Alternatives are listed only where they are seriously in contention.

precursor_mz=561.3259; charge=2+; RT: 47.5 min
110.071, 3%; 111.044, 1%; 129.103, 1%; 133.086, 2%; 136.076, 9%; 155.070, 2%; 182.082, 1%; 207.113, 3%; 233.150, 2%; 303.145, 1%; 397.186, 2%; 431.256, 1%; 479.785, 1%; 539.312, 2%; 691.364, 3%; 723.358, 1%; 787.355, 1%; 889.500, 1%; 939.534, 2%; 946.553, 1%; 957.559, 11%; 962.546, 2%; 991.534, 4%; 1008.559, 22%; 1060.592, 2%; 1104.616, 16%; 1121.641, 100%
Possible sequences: {"RYTNRVVTL": "strong, 90%"}
Modifications: none
Chemical formula: C49H84N16O14
Precursor mass error: +1.7 ppm
Backbone bonds with an ion: 2 of 8
Source protein: Cyclin-dependent kinase 9 (CDK9, P50750)
Position in protein: 184-192
Taxon: Homo sapiens
Residues the ladder does not order: R1-R5, T8-L9
Peak assignments:
233.150 y2
691.364 b5
889.500 b7
303.145 b2-NH3
1121.641 precursor
136.076 imm Y

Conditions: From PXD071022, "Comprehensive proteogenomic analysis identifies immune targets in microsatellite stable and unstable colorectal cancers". Source species: Homo sapiens. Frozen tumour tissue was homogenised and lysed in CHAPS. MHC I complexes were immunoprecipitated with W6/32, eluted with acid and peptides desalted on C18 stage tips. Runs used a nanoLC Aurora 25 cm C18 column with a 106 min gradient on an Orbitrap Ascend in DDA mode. Sample conditions: material: primary tumor tissue (large intestine); clinical group: colorectal adenocarcinoma; extract: HLA class I peptides (W6/32 immunoprecipitation). The peptides were measured without protease digestion. The measurements were made on Orbitrap Ascend.